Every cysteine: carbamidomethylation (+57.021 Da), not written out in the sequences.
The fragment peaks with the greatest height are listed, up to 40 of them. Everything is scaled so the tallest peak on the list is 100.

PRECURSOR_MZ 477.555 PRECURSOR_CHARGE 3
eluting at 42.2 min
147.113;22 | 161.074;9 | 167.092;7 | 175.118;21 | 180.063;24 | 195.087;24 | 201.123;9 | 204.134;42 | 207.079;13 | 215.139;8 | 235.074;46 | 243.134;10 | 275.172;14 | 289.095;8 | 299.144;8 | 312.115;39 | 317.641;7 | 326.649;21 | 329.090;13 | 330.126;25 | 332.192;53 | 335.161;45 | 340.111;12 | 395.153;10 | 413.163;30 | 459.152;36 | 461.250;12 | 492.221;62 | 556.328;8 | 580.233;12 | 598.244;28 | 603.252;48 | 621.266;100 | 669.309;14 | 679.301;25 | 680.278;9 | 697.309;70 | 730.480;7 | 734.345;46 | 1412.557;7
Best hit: GMGHSQVIECGAGK [near certain, 99%]
Mods: only the fixed ones
Elemental formula: C57H95N19O20S2
Share of listed intensity explained: 64%
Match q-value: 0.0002
Protein: Malonyl CoA-acyl carrier protein transacylase (B9G79_09040, A0A1Z3N8D4)
Species: Bdellovibrio bacteriovorus
Observed mass: 1429.643 Da
Order taken from the database: G1-Q6
Peaks accounted for: {"621.266": "y6", "697.309": "b7", "492.221": "y5", "332.192": "y4", "603.252": "y6-H2O", "734.345": "y7", "204.134": "y2", "413.163": "int MGHS", "598.244": "b6", "679.301": "b7-H2O", "195.087": "int GH", "147.113": "y1", "275.172": "y3", "669.309": "a7", "580.233": "b6-H2O", "243.134": "int IE", "161.074": "a2", "680.278": "b7-NH3", "215.139": "int IE-CO", "289.095": "int CGA", "167.092": "int GH-CO"}

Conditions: The sample: organism: Bdellovibrio bacteriovorus; material: cells; extract: whole cell extract; method: Q Exactive, HCD, 120 min gradient. Protease: trypsin. The peptide ions were fragmented by HCD.